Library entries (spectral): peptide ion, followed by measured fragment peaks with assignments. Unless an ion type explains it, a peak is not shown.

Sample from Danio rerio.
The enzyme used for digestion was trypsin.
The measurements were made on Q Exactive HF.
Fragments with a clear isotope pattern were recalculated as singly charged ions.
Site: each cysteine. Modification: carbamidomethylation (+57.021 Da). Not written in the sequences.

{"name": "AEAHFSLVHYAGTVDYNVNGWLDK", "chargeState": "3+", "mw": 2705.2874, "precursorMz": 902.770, "peaks": {"2298.101": [21, "y20"], "1875.869": [12, "b17"], "1714.797": [16, "y15"], "1551.745": [42, "y14"], "1480.713": [23, "y13"], "1384.667": [15, "b13"], "1366.653": [37, "b13-H2O"], "1322.634": [23, "y11"], "1283.612": [16, "b12"], "1226.596": [26, "b11"], "1223.571": [61, "y10"], "1155.560": [37, "b10"], "1108.540": [35, "y9"], "992.496": [100, "b9"], "945.480": [15, "y8"], "855.437": [64, "b8"], "831.436": [10, "y7"], "799.885": [14, "b15(2+)"], "756.371": [18, "b7"], "738.350": [6, "b7-H2O"], "732.367": [36, "y6"], "643.289": [9, "b6"], "618.325": [18, "y5"], "556.247": [10, "b5"], "528.258": [9, "a5"], "409.184": [17, "b4"], "381.189": [10, "a4"], "375.225": [15, "y3"], "262.140": [13, "y2"], "209.103": [7, "int. AH"], "201.088": [10, "b2"]}}
Match probability: 99%

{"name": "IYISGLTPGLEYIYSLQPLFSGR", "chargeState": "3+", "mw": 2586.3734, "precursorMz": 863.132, "peaks": {"1839.963": [3, "y16"], "1443.749": [1, "y12"], "1420.746": [2, "b13"], "1307.675": [8, "b12"], "1289.684": [2, "b12-H2O"], "1280.678": [8, "y11"], "1167.617": [48, "y10"], "1144.634": [11, "b11"], "1004.552": [30, "y9"], "920.477": [2, "y16(2+)"], "917.529": [8, "y8"], "911.466": [2, "y16-H2O(2+)"], "804.436": [33, "y7"], "787.407": [9, "y7-NH3"], "786.431": [3, "y7-H2O"], "748.421": [8, "b7"], "730.412": [8, "b7-H2O"], "676.379": [100, "y6"], "673.354": [10, "int. PGLEYI"], "659.346": [3, "y6-NH3"], "647.380": [4, "b6"], "579.323": [3, "y5"], "560.270": [10, "int. PGLEY"], "534.294": [4, "b5"], "492.245": [1, "int. YSLQ"], "466.241": [6, "y4"], "397.208": [6, "int. PGLE"], "390.238": [2, "b3"], "338.694": [2, "y6(2+)"], "319.172": [5, "y3"], "277.155": [19, "b2"], "258.144": [3, "int. ISG"], "249.160": [14, "a2"], "242.150": [4, "int. LQ"], "201.123": [6, "int. IS"]}}
Match probability: 99%